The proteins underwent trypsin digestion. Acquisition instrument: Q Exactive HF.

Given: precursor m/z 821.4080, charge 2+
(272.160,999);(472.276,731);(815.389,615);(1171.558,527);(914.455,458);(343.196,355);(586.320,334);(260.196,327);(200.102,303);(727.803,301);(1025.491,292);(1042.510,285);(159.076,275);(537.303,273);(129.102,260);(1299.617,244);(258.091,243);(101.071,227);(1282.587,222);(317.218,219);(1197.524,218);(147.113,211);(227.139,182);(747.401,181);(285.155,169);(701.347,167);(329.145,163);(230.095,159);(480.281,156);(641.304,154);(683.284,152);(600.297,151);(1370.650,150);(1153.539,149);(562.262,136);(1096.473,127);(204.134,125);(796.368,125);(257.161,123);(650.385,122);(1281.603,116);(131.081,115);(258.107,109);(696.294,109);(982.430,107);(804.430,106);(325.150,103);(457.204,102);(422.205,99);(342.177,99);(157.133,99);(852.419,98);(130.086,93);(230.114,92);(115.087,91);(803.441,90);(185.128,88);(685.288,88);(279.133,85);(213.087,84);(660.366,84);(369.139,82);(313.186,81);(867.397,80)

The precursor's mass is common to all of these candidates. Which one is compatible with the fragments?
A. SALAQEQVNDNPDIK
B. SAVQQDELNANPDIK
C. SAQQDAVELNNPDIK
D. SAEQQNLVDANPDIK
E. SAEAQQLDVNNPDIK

A, which is SALAQEQVNDNPDIK. How many b and y ions does each candidate match? 15 for A, 5 for B, 5 for C, 5 for D and 6 for E.

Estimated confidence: firm
Peak labels: 101.071 Imm-Q, 129.102 y1-H2O, 130.086 y1-NH3, 131.081 a2, 147.113 y1, 157.133 int AL-CO, 159.076 b2, 185.128 int AL, 200.102 int AQ, 213.087 int PD, 230.114 int QE-CO, 258.107 int QE, 260.196 y2, 272.160 b3, 313.186 int LAQ, 329.145 int AQE, 342.177 int QVN, 343.196 b4, 457.204 int AQEQ, 472.276 y4, 586.320 y5, 600.297 b6, 641.304 y11-H2O²⁺, 701.347 y6, 815.389 y7, 914.455 y8, 1025.491 y9-NH3, 1042.510 y9, 1153.539 y10-H2O, 1171.558 y10, 1281.603 y11-H2O, 1282.587 y11-NH3, 1299.617 y11, 1370.650 y12